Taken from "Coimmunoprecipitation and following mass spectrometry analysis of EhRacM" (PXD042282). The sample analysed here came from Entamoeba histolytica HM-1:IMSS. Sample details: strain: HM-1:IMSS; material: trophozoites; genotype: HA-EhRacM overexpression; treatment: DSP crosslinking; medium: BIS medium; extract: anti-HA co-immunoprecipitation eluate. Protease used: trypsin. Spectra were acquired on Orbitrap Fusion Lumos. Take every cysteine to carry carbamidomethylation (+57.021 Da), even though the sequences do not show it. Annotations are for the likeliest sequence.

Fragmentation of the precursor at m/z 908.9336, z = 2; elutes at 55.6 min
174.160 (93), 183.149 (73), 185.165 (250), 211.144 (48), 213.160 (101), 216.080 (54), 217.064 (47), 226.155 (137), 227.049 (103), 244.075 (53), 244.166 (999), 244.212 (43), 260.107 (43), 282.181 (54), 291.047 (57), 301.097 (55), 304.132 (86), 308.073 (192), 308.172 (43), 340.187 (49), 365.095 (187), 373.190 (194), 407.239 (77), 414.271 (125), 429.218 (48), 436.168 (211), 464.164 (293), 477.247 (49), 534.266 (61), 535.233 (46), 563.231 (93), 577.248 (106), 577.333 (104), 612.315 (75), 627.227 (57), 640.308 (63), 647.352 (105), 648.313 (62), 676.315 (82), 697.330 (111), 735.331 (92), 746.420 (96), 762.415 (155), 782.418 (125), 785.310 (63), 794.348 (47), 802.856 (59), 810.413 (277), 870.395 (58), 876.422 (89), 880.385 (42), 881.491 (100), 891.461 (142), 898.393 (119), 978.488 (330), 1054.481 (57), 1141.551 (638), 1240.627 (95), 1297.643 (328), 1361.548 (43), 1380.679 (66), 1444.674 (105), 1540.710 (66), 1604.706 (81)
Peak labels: 244.166 is y2; 414.271 is y4; 577.333 is y5; 762.415 is y7; 891.461 is y8; 978.488 is y9; 1141.551 is y10; 1240.627 is y11; 1297.643 is y12; 1444.674 is y13; 1604.706 is y14; 802.856 is y14(2+); 213.160 is b2; 373.190 is b3; 577.248 is b5; 676.315 is b6; 226.155 is y2-H2O; 1380.679 is y13-CH4SO; 1540.710 is y14-CH4SO; 794.348 is y14-NH3(2+); 612.315 is b6-CH4SO; 185.165 is a2; 183.149 is internal-IP-CO; 211.144 is internal-IP; 260.107 is internal-VC; 304.132 is internal-M[+15.9949]GV; 308.073 is internal-CM[+15.9949]; 365.095 is internal-CM[+15.9949]G; 464.164 is internal-VCM[+15.9949]G
Matches: {"IVCM[+15.9949]GVYSEGQYGIPK": "99%"}
Molecular formula: C80H125N19O25S2; Share of listed intensity explained: 65%; Backbone bonds with an ion: 11 of 15; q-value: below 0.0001; Residues the ladder does not order: I1-V2, G10-Q11, G13-I14, P15-K16